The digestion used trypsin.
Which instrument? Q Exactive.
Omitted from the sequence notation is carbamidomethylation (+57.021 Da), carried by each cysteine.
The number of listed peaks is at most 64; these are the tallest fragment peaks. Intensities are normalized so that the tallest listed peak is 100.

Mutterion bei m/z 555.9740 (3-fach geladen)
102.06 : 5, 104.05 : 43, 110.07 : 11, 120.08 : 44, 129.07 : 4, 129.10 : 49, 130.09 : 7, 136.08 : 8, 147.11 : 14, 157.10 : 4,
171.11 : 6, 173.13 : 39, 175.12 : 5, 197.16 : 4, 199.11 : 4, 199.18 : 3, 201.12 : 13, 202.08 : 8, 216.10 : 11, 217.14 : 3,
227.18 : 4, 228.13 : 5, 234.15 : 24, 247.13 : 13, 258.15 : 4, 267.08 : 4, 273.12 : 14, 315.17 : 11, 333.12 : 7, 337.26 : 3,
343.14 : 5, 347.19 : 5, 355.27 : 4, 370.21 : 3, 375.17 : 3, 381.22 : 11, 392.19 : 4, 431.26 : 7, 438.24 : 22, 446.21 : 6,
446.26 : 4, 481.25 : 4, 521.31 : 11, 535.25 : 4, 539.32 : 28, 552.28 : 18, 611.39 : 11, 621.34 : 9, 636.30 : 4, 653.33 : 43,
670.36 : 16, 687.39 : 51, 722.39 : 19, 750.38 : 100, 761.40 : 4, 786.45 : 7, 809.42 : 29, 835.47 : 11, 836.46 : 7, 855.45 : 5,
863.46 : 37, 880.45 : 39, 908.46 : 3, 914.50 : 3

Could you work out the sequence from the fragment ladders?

The uncharged mass of the precursor at m/z 555.9740 (3+) is 1664.900 Da.

The y series goes from the C-terminus, and its starting value is water plus a proton (19.018):
y1 147.11: +128.09 = K
y2 234.15: +87.04 = S
y3 381.22: +147.07 = F
y4 438.24: +57.02 = G
y5 552.28: +114.04 = N
y6 653.33: +101.05 = T
y(n) 809.42: +156.09 = a gap that could be R, or G + V
y(n) 880.45: +71.03 = A
Remainder from the last y ion to MH+: 785.46 = a gap that this step does not resolve

We read the b series from the N-terminus, starting from a proton (1.007):
b(n) 355.27: +354.26 = a gap that this step does not resolve
b(n) 687.39: +332.12 = a gap that this step does not resolve
b(n) 786.45: +99.06 = V
b(n) 914.50: +128.05 = a gap that could be Q, or A + G

Across the two ladders, b 914.50 to the complement of y 809.42: 57.01 = G
Across the two ladders, b 914.50 to the complement of y 653.33: 99.08 = V

Result: [354.26][332.12]VAGVTNGFSK, incomplete where a mass is shown.

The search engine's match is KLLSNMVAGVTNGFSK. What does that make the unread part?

The gap of 354.26 is KLL, calculated 354.263.
The gap of 332.12 is SNM, calculated 332.115.
The peptide's calculated mass is 1664.892 Da.

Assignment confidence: high
Ions assigned: b6 (687.39), y1-H2O (129.10), imm(F) (120.08), y6 (653.33), imm(M) (104.05), y9 (880.45), internal-LS-CO (173.13), y8 (809.42), b5-NH3 (539.32), y2 (234.15), y4 (438.24), y5 (552.28), b6-NH3 (670.36), internal-TNG (273.12), y1 (147.11), internal-LS (201.12), internal-LSN (315.17), y3 (381.22), internal-TN (216.10), internal-SN (202.08), b7 (786.45), y1-NH3 (130.09), internal-SNM (333.12), internal-LSNM (446.21), internal-VA (171.11), internal-VAG (228.13), y10-H2O^2+ (481.25), internal-LL (227.18), internal-GV (157.10), y6-NH3 (636.30), y5-NH3 (535.25), internal-GVT (258.15), b3 (355.27), internal-AG (129.07), internal-LL-CO (199.18), b3-H2O (337.26), b9 (914.50)